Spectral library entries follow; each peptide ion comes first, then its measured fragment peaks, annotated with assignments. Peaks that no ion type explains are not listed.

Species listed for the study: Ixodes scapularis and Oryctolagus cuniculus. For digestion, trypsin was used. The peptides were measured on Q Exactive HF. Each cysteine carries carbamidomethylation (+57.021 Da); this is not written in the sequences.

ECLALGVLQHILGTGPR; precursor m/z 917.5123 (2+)
• 175.120 6 = y1
• 227.177 8 = int IL
• 272.071 20 = b2-H2O
• 272.174 5 = y2
• 274.123 5 = int CL
• 290.082 22 = b2
• 329.192 7 = y3
• 345.159 13 = int CLA
• 385.155 38 = b3-H2O
• 403.166 19 = b3
• 456.196 20 = b4-H2O
• 474.207 25 = b4
• 487.267 37 = y5
• 569.276 5 = b5-H2O
• 587.295 7 = b5
• 600.352 33 = y6
• 624.369 7 = y12²⁺
• 624.867 8 = y12²⁺ 13C
• 626.301 7 = b6-H2O
• 680.912 7 = y13²⁺
• 713.434 17 = y7
• 725.370 6 = b7-H2O
• 850.491 51 = y8
• 908.506 6 = prec-H2O²⁺
• 909.005 28 = prec-NH3²⁺
• 961.542 13 = y9-NH3
• 978.554 42 = y9
• 1091.643 67 = y10
• 1121.588 5 = b10
• 1190.713 15 = y11
• 1234.666 15 = b11
• 1247.732 100 = y12
• 1360.816 29 = y13
• 1431.851 21 = y14
Confidence: 0.99

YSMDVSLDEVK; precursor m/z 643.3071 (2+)
• 102.056 12 = imm E
• 104.054 20 = imm M
• 129.103 57 = y1-H2O
• 130.087 12 = y1-NH3
• 136.077 100 = imm Y
• 147.114 15 = y1
• 223.109 38 = a2
• 228.172 15 = y2-H2O
• 246.183 6 = y2
• 251.104 21 = b2
• 334.108 6 = int SMD
• 690.370 17 = y6
• 789.441 10 = y7
• 904.474 11 = y8
• 1035.510 7 = y9
Confidence: 0.99